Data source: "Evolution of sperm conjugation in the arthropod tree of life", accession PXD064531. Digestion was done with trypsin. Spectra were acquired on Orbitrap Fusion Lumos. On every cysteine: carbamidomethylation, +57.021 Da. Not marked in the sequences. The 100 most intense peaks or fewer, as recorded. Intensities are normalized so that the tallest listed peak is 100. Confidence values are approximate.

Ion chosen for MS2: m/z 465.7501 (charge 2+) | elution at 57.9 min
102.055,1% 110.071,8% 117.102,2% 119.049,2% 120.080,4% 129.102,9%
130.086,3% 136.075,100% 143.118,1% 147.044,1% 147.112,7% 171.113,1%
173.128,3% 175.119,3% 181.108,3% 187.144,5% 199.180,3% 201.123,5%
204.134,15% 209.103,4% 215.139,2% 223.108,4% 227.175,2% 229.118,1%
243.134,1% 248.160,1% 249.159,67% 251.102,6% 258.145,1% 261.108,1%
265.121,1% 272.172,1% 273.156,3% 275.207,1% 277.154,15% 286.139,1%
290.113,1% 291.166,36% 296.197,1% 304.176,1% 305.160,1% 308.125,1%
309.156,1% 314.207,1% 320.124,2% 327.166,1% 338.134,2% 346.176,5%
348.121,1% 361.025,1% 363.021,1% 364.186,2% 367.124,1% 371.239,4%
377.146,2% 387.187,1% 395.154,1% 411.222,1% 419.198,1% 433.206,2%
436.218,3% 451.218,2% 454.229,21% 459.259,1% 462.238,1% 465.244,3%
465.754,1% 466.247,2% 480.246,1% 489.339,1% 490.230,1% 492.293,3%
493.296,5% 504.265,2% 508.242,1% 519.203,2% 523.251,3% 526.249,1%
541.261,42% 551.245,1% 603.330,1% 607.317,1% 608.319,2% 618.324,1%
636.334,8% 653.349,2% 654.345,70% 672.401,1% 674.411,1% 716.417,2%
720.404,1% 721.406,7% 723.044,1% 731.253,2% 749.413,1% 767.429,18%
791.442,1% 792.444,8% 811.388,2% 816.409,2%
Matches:
1. YLLSYSGK (prob. 0.99)
Modifications: none
Theoretical neutral mass: 929.4858 Da
Error: -0.2 ppm
Explained intensity: 79%
Bonds covered: 7 of 7
Protein: glutathione transferase (g.28539, A0A1B6EPW4)
Order not shown by the fragments: none
Fragment matches:
- y1-H2O, 129.102
- y1-NH3, 130.086
- Y immonium, 136.075
- y1, 147.112
- int(LS-CO), 173.128
- int(LL-CO), 199.180
- int(LS), 201.123
- y2, 204.134
- int(SY-CO), 223.108
- int(LL), 227.175
- a2, 249.159
- int(SY), 251.102
- y3-H2O, 273.156
- b2, 277.154
- int(YSG-H2O), 290.113
- y3, 291.166
- int(LLS-H2O), 296.197
- int(YSG), 308.125
- int(LLS), 314.207
- int(SYS-H2O), 320.124
- int(SYS), 338.134
- int(LSY-H2O), 346.176
- int(LSY), 364.186
- int(SYSG), 395.154
- y4-H2O, 436.218
- int(LSYS), 451.218
- y4, 454.229
- b4-H2O, 459.259
- y5-H2O, 523.251
- y5, 541.261
- y6-H2O, 636.334
- y6, 654.345
- y7-H2O, 749.413
- y7, 767.429